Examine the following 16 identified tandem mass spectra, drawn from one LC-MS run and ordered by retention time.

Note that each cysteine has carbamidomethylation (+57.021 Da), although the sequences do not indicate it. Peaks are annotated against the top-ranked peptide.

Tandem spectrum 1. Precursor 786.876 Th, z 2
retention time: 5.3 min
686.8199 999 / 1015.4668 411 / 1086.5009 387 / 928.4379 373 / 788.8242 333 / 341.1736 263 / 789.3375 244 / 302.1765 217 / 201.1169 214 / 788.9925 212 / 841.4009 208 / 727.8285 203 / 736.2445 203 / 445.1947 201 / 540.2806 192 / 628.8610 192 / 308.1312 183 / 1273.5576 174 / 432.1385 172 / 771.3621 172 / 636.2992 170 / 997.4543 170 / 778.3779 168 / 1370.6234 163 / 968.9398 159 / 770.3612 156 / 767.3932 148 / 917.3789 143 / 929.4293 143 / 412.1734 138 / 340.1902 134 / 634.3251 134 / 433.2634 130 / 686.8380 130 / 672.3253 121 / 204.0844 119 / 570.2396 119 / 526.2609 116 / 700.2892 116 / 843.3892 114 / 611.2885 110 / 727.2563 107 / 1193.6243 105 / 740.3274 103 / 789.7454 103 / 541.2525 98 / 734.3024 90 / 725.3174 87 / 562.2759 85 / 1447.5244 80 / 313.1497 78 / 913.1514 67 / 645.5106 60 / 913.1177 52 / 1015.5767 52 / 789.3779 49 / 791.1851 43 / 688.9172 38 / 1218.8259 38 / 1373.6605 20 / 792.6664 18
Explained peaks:
- y5, 562.2759
- y7, 770.3612
- y8, 841.4009
- y9, 928.4379
- y10, 1015.4668
- y11, 1086.5009
- y13^2, 636.2992
- y14^2, 686.8199
- y10-H2O, 997.4543
- b4-H2O, 341.1736
- b6-H2O, 540.2806
- b6-NH3, 541.2525
Top candidate: SLTGQASSAHAEQTGK (fairly confident, 90%)

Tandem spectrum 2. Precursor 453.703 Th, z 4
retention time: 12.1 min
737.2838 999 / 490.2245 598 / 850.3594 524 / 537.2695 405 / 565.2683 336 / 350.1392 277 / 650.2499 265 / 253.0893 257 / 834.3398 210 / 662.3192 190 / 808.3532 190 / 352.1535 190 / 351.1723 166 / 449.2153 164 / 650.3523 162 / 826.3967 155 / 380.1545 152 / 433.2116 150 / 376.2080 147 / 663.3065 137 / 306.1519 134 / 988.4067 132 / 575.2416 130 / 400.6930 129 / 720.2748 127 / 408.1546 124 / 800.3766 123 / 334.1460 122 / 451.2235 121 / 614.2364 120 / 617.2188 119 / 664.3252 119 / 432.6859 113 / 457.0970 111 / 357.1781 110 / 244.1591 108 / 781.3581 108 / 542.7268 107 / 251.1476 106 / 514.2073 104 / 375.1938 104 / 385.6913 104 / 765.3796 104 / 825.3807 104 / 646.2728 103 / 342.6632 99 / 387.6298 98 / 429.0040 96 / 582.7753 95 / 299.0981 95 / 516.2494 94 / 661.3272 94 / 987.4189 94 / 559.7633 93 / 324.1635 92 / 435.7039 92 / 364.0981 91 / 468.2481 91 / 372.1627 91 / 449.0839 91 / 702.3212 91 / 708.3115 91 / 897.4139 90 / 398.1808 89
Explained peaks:
- y3, 375.1938
- y4, 490.2245
- y5, 650.2499
- y6, 737.2838
- y7, 850.3594
- y8, 987.4189
- b3, 398.1808
- b7, 825.3807
- y3-H2O, 357.1781
- y9-NH3^2, 542.7268
- b7-NH3, 808.3532
- int. VNH, 351.1723
- int. HDVV, 451.2235
- int. PHDVVN, 662.3192
Top candidate: YPHDVVNHLSCDEAR (confident, 99%)

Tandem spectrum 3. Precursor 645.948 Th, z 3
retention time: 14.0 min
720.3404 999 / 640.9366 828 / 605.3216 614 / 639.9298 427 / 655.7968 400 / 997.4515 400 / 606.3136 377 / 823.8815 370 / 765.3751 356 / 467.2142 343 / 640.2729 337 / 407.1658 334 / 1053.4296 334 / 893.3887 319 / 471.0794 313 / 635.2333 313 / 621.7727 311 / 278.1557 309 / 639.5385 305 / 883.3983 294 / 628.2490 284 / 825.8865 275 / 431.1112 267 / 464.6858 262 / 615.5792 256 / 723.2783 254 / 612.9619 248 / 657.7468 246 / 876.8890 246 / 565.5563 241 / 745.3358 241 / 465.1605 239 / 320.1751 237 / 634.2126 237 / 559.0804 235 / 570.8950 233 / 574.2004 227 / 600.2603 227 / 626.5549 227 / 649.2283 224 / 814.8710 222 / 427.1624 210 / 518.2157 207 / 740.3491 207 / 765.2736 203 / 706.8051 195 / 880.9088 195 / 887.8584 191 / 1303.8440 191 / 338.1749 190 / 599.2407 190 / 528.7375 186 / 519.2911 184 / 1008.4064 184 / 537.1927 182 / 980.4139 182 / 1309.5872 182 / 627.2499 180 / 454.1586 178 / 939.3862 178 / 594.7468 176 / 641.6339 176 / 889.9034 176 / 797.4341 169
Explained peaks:
- y5, 605.3216
- y6, 720.3404
- y7, 883.3983
- y8, 997.4515
- y11, 1309.5872
- y14^2, 823.8815
- b5, 627.2499
- b8, 939.3862
- b9, 1053.4296
- y8-NH3, 980.4139
- y14-H2O^2, 814.8710
- b9-H2O^2, 518.2157
- b11-NH3^2, 657.7468
- prec-NH3^3, 640.2729
Top candidate: CESIHPSQNYDSETLR (fairly confident, 90%)

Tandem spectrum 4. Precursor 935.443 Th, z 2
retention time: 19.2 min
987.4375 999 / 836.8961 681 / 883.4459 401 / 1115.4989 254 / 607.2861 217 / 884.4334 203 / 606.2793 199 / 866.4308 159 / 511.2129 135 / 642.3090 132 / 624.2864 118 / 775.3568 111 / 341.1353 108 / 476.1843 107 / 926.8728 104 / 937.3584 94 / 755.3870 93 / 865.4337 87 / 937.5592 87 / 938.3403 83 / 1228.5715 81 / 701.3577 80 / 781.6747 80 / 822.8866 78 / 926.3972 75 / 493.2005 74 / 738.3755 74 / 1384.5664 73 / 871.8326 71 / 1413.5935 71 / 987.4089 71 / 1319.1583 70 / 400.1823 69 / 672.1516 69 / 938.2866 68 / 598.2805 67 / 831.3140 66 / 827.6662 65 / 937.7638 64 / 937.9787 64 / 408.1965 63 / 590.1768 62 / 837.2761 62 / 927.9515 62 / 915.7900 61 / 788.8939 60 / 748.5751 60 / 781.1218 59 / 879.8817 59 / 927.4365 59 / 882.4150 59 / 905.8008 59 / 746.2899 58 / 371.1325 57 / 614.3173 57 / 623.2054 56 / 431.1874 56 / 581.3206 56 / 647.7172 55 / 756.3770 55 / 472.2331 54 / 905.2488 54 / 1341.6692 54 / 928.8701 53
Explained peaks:
- y8, 775.3568
- y10, 987.4375
- y11, 1115.4989
- y12, 1228.5715
- y13, 1341.6692
- b6, 642.3090
- b7, 755.3870
- b8, 883.4459
- y12-NH3^2, 606.2793
- y15-H2O^2, 756.3770
- b5-H2O, 511.2129
- b6-H2O, 624.2864
- b7-NH3, 738.3755
- b8-H2O, 865.4337
- b8-NH3, 866.4308
- int. PNST, 400.1823
Top candidate: EPNSTILQPDGGTEQGAR (fairly confident, 90%)

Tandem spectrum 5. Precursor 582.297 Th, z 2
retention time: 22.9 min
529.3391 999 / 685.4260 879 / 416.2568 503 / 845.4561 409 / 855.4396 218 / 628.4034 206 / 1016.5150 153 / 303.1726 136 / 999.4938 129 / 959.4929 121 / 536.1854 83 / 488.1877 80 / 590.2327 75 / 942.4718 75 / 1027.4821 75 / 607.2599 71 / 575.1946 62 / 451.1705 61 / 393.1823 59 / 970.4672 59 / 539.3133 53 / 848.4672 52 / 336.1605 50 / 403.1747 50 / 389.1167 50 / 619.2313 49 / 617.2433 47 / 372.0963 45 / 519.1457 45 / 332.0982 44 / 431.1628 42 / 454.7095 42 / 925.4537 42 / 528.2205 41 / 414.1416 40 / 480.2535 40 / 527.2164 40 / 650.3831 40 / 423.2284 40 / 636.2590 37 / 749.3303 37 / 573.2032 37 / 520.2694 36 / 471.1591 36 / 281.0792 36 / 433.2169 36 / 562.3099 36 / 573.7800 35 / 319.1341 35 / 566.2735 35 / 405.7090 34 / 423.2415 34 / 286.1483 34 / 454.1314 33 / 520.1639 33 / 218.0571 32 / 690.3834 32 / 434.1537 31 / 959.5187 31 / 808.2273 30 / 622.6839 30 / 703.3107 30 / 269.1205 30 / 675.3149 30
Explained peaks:
- y2, 303.1726
- y3, 416.2568
- y4, 529.3391
- y5, 628.4034
- y6, 685.4260
- y7, 845.4561
- y7^2, 423.2284
- y8, 959.4929
- y8^2, 480.2535
- y9, 1016.5150
- b3, 319.1341
- b5, 536.1854
- y2-NH3, 286.1483
- y8-NH3, 942.4718
- y9-NH3, 999.4938
- b6-H2O, 617.2433
- prec-NH3^2, 573.7800
- int. CG, 218.0571
- int. GNC, 332.0982
- int. GNCG, 389.1167
- int. NCGV, 431.1628
Top candidate: FGNCGVILQR (confident, 99%)

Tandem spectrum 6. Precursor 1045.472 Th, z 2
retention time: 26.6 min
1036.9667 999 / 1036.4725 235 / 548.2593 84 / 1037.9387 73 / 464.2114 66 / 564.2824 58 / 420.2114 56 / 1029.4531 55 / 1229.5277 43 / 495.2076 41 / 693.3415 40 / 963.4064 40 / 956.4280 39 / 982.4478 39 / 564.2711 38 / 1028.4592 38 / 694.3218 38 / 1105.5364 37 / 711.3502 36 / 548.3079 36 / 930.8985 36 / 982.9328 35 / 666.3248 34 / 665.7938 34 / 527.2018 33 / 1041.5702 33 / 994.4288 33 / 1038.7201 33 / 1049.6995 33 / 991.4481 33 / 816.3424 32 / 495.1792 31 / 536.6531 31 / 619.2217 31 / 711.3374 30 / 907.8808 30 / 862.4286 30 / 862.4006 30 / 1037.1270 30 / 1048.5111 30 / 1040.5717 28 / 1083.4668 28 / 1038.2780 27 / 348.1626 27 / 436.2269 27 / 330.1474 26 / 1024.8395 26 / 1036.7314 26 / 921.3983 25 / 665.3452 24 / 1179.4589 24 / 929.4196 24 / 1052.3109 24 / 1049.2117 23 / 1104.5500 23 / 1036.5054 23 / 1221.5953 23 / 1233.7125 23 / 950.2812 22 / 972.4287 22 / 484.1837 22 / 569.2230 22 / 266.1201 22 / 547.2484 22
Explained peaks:
- y5, 548.3079
- y8, 862.4286
- y9, 991.4481
- y10, 1104.5500
- b2, 266.1201
- b4, 436.2269
- b5, 564.2824
- b6, 711.3502
- b17^2, 972.4287
- b3-NH3, 348.1626
- b6-H2O, 693.3415
- b6-NH3, 694.3218
- b17-H2O^2, 963.4064
- prec-H2O^2, 1036.4725
- prec-NH3^2, 1036.9667
Top candidate: QHVAQFCDIEENATNVSK (fairly confident, 90%)

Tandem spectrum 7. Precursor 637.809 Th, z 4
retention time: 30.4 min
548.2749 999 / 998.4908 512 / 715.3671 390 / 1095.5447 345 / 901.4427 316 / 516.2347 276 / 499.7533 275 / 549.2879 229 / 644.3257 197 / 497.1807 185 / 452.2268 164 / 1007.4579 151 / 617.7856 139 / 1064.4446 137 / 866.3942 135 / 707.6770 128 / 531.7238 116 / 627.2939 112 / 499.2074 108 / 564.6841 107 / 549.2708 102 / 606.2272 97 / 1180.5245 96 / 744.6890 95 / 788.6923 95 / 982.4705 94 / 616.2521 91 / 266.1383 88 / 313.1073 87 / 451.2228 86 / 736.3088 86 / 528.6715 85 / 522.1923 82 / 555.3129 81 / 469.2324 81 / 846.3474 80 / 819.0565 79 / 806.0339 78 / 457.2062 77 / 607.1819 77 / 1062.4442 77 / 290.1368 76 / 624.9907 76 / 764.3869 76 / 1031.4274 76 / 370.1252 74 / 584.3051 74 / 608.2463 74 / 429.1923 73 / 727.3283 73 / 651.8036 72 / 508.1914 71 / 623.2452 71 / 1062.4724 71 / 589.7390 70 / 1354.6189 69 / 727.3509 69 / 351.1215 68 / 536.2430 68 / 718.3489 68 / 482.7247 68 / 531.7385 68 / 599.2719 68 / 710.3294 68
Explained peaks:
- y2, 290.1368
- y4, 516.2347
- y5, 644.3257
- y6, 715.3671
- y7, 901.4427
- y7^2, 451.2228
- y8, 998.4908
- y8^2, 499.7533
- y9, 1095.5447
- y9^2, 548.2749
- b14^2, 727.3283
- y4-NH3, 499.2074
- y5-NH3, 627.2939
- int. APPW, 452.2268
Top candidate: VSNQACQHLSGLSAPPWAKPEDR (fairly confident, 90%)

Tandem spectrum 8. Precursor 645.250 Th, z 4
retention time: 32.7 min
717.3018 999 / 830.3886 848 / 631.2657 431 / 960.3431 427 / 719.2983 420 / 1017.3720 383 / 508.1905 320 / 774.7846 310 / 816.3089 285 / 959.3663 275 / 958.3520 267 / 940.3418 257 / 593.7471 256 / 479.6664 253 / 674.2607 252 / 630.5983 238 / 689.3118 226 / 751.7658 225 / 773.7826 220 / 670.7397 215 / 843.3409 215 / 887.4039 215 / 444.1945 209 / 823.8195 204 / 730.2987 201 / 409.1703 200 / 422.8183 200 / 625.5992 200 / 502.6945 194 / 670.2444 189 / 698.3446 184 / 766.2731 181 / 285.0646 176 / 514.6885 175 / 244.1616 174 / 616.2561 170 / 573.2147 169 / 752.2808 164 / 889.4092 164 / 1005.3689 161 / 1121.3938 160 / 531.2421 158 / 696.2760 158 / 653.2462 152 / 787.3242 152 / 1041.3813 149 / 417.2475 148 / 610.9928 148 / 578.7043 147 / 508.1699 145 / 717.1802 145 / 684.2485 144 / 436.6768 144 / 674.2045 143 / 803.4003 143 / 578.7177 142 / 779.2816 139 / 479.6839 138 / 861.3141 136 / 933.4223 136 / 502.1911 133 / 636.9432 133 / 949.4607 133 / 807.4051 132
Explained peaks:
- y3, 444.1945
- y5, 696.2760
- y6, 843.3409
- y7, 958.3520
- y7^2, 479.6839
- y9^2, 593.7471
- y11^2, 730.2987
- y12^2, 787.3242
- b7, 1005.3689
Top candidate: TYHCPWCNICVEDFDHHCK (fairly confident, 90%)

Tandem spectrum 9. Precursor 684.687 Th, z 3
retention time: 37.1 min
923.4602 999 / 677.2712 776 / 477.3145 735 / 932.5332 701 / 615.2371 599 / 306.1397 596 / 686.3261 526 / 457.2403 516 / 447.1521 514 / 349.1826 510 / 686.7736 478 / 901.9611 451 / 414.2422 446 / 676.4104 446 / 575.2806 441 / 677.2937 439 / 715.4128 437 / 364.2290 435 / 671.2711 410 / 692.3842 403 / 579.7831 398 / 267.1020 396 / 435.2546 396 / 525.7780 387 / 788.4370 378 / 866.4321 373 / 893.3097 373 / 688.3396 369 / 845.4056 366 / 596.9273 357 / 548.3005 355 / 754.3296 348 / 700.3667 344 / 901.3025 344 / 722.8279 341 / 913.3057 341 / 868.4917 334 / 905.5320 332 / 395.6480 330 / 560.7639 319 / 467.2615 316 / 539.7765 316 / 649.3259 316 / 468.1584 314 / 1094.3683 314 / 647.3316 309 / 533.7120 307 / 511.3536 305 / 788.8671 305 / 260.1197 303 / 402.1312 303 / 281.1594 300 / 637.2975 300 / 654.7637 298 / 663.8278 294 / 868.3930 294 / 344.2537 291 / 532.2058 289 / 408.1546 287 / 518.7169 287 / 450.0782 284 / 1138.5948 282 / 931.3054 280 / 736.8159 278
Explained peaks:
- y3, 349.1826
- y6, 700.3667
- y9^2, 560.7639
- b3, 364.2290
- b4, 477.3145
- b6, 676.4104
- b8, 932.5332
- b9^2, 548.3005
- b9-NH3^2, 539.7765
Top candidate: LHILAQQQYEQLTHAMK (fairly confident, 90%)

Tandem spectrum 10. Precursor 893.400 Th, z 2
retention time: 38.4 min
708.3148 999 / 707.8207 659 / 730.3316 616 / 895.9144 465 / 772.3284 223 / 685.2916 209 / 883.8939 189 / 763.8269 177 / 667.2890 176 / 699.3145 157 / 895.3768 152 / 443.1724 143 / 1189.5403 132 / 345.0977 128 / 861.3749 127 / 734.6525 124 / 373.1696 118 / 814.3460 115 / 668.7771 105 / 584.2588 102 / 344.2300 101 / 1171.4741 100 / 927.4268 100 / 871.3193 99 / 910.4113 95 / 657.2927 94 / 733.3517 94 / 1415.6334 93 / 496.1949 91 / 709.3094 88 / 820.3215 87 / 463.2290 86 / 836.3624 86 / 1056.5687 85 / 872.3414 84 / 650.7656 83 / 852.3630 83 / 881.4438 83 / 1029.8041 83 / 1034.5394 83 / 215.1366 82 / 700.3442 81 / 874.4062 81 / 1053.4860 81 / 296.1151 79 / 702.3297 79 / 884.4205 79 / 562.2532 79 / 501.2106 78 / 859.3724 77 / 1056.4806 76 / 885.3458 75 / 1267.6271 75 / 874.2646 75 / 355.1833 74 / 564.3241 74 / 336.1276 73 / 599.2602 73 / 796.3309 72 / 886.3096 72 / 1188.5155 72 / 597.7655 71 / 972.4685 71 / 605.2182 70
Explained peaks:
- y6, 730.3316
- y7, 859.3724
- y8, 972.4685
- y12^2, 707.8207
- b6, 685.2916
- b7, 814.3460
- b8, 927.4268
- b9, 1056.4806
- y12-NH3^2, 699.3145
- y13-NH3^2, 763.8269
- b6-H2O, 667.2890
- b7-H2O, 796.3309
- a2, 215.1366
- prec-H2O^2, 884.4205
- int. EPES, 443.1724
Top candidate: ELEPESELEPEMEPK (fairly confident, 90%)

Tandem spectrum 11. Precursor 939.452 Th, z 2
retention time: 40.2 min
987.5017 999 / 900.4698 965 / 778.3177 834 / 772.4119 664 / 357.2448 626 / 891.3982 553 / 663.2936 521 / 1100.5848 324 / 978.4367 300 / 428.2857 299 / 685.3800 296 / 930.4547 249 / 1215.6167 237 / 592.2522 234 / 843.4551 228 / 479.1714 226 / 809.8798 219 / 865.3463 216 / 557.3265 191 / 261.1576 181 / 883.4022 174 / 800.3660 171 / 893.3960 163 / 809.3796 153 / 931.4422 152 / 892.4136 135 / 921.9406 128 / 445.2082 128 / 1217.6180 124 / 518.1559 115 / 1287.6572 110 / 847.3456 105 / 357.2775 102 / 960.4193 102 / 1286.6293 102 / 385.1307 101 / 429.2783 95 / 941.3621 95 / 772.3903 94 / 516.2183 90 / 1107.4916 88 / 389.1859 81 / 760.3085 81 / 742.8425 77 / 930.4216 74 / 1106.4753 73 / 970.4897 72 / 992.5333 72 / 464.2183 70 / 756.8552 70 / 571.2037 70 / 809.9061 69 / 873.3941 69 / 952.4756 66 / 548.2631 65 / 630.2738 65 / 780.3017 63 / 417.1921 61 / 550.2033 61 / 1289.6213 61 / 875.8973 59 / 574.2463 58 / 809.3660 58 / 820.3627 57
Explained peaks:
- y3, 357.2448
- y4, 428.2857
- y5, 557.3265
- y6, 685.3800
- y7, 772.4119
- y8, 843.4551
- y9, 900.4698
- y10, 987.5017
- y11, 1100.5848
- y12, 1215.6167
- y13, 1286.6293
- y16^2, 809.3796
- b2, 261.1576
- b5, 592.2522
- b6, 663.2936
- b7, 778.3177
- b8, 891.3982
- b9, 978.4367
- b11, 1106.4753
- y10-NH3, 970.4897
- y15-H2O^2, 756.8552
- y16-H2O^2, 800.3660
- b4-H2O, 445.2082
- b5-H2O, 574.2463
- b7-H2O, 760.3085
- b8-H2O, 873.3941
- b9-H2O, 960.4193
- prec-H2O^2, 930.4547
- int. FSDE, 479.1714
- y16^2 iso1, 809.8798
Top candidate: IFSDEADLSGASQEAPLK (confident, 99%)

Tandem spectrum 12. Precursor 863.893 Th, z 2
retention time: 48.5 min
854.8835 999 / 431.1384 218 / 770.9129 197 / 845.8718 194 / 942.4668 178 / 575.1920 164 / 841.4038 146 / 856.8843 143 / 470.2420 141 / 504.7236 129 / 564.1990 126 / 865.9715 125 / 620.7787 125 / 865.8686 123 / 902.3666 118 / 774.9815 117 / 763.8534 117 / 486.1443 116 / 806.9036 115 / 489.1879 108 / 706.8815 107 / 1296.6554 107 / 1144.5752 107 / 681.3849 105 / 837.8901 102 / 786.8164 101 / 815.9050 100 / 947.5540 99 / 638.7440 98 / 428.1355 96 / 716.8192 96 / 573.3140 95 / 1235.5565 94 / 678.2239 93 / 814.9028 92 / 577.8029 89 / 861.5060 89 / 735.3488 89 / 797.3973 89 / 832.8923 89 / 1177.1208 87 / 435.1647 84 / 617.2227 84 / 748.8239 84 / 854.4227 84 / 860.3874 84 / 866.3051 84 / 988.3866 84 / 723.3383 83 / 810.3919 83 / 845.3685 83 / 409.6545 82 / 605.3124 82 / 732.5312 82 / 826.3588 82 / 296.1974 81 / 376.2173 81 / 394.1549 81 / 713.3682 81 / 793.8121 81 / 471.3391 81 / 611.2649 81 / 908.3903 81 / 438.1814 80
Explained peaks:
- y3, 470.2420
- y6, 841.4038
- y7, 942.4668
- y10^2, 605.3124
- y11, 1296.6554
- y13^2, 763.8534
- b4, 431.1384
- b6, 575.1920
- prec-H2O^2, 854.8835
Top candidate: EADDSGPLTELEHWK (confident, 99%)

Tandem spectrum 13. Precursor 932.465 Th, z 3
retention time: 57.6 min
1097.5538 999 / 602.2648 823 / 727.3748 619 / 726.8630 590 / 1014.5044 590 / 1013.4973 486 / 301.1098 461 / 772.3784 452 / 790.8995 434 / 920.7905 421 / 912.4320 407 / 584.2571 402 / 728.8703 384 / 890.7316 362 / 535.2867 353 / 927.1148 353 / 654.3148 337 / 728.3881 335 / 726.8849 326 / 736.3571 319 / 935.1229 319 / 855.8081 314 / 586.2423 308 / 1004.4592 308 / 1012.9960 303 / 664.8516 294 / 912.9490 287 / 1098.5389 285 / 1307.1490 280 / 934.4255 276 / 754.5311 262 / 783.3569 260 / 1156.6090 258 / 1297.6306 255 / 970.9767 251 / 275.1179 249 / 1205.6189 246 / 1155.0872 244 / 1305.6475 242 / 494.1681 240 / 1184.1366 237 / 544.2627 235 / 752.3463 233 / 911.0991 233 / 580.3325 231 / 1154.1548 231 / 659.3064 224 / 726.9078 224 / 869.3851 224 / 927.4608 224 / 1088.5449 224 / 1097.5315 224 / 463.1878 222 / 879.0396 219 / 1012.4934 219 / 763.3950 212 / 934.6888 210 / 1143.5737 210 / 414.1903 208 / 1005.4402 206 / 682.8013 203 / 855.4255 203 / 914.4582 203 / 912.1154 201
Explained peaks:
- y13^2, 726.8849
- y15^2, 790.8995
- y16^2, 855.4255
- y17^2, 912.4320
- y19^2, 1012.4934
- y21^2, 1097.5538
- y25^2, 1305.6475
- b3, 301.1098
- b6, 602.2648
- b7, 659.3064
- b8, 772.3784
- y21-H2O^2, 1088.5449
- b6-H2O, 584.2571
- y19^2 iso1, 1012.9960
- y19^2 iso2, 1013.4973
Top candidate: GQDSTLGLSLNEGAPAECDSVVVHVLK (fairly confident, 90%)

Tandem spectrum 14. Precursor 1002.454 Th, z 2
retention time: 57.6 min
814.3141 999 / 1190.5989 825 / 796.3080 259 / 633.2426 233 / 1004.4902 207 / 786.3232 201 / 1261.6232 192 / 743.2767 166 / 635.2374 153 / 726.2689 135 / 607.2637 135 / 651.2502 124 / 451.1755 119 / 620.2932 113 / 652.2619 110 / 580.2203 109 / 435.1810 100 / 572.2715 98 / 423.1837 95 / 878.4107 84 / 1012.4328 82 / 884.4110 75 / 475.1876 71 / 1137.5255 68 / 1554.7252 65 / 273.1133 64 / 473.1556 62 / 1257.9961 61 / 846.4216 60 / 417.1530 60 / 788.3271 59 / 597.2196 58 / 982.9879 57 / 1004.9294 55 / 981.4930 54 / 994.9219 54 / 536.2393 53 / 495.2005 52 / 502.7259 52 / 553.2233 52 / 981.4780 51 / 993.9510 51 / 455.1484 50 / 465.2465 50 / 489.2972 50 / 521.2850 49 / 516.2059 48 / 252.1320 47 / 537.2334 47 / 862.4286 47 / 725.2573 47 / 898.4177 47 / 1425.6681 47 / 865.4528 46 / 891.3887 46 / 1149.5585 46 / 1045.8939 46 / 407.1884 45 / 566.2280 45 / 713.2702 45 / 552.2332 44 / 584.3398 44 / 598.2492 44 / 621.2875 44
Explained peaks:
- y3, 407.1884
- y4, 536.2393
- y5, 607.2637
- y10, 1190.5989
- y11, 1261.6232
- b4, 451.1755
- b5, 580.2203
- b6, 743.2767
- b7, 814.3141
- b6-H2O, 725.2573
- b7-H2O, 796.3080
- a4, 423.1837
- a7, 786.3232
- prec-NH3^2, 993.9510
- int. SEAE, 417.1530
- int. AEYA, 435.1810
- int. PPIYI, 584.3398
Top candidate: YSEAEYAPPIYIAEMEK (fairly confident, 90%)

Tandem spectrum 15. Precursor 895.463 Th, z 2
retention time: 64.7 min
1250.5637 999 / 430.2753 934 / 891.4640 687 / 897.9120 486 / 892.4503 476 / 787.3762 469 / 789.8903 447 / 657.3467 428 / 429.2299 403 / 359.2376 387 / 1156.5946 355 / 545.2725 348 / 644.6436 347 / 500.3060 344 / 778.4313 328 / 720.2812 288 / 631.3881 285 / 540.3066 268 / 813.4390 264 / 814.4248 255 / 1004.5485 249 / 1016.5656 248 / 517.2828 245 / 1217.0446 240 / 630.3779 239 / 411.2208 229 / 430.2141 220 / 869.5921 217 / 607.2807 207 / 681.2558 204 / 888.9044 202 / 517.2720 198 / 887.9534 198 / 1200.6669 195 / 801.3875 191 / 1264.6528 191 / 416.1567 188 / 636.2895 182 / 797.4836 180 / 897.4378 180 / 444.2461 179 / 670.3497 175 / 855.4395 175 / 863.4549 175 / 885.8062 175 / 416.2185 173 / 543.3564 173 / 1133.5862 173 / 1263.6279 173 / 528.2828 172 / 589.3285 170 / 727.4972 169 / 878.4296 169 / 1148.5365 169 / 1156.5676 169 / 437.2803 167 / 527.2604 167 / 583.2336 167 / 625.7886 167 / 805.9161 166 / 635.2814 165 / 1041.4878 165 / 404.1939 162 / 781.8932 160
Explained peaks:
- y3, 359.2376
- y4, 430.2753
- y5, 543.3564
- y8, 891.4640
- y9, 1004.5485
- y10, 1133.5862
- b4, 429.2299
- b6, 657.3467
- b4-H2O, 411.2208
Top candidate: LVSEVEELNM(+15.99)SLAALR (fairly confident, 90%)

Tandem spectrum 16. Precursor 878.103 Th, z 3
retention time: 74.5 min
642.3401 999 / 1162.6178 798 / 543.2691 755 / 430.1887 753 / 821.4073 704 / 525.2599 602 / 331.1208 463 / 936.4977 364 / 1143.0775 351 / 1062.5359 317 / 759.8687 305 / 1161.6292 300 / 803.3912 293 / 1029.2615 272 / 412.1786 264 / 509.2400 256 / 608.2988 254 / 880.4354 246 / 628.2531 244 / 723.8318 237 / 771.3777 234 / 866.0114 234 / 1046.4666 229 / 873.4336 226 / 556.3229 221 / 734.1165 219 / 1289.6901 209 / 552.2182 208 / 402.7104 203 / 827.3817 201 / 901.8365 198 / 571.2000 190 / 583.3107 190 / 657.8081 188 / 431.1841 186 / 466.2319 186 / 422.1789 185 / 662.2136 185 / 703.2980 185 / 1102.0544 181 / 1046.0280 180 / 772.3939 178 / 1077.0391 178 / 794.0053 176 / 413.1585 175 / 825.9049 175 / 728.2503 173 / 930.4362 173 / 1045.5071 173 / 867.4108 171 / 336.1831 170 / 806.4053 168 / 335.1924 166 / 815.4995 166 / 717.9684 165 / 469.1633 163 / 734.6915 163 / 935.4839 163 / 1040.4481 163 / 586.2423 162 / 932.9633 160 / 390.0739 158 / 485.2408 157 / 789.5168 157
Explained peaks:
- y3, 335.1924
- y4, 466.2319
- y7, 821.4073
- y9, 1062.5359
- y10, 1161.6292
- y11, 1289.6901
- y13^2, 759.8687
- y18^2, 1045.5071
- y19^2, 1102.0544
- b3, 331.1208
- b4, 430.1887
- b5, 543.2691
- b6, 642.3401
- b7, 771.3777
- y7-H2O, 803.3912
- y20-NH3^2, 1143.0775
- b4-H2O, 412.1786
- b4-NH3, 413.1585
- b5-H2O, 525.2599
Top candidate: SNEVLVETLEDNQVQLQNLMTSK (confident, 99%)

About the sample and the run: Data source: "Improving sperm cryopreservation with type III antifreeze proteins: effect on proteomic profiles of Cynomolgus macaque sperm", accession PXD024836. Recorded for this sample: organism: Macaca fascicularis; material: sperm. The peptides result from digestion with trypsin. Measured on timsTOF Pro.